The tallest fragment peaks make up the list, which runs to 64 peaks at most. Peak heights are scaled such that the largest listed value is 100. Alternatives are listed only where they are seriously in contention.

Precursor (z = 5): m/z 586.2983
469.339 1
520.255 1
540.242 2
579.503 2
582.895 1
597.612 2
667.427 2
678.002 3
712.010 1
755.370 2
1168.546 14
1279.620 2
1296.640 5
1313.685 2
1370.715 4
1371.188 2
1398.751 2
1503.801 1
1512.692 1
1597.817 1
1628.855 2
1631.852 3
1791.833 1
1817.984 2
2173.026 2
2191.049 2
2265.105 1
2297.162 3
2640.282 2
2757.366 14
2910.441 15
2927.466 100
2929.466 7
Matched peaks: 1168.546 y11, 1296.640 y12 +K, 678.002 y18+++, 2757.366 y25, 667.427 b6, 1503.801 b14, 1631.852 b15 +Q, 1279.620 y12-NH3, 2173.026 y20-NH3, 2640.282 y24-H2O, 1398.751 b13-H2O, 582.895 precursor-NH3^5
Best candidate: GIVRLQAGTNKYDSQKGMTGFGTGRRE
Confidence: 60%
Also possible: another sequence or form (confidence 40%)
Neutral mass: 2926.455 Da

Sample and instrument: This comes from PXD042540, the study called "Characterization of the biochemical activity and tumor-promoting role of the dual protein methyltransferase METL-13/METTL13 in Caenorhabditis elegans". The sample was taken from Caenorhabditis elegans. Proteolysis: Glu-C.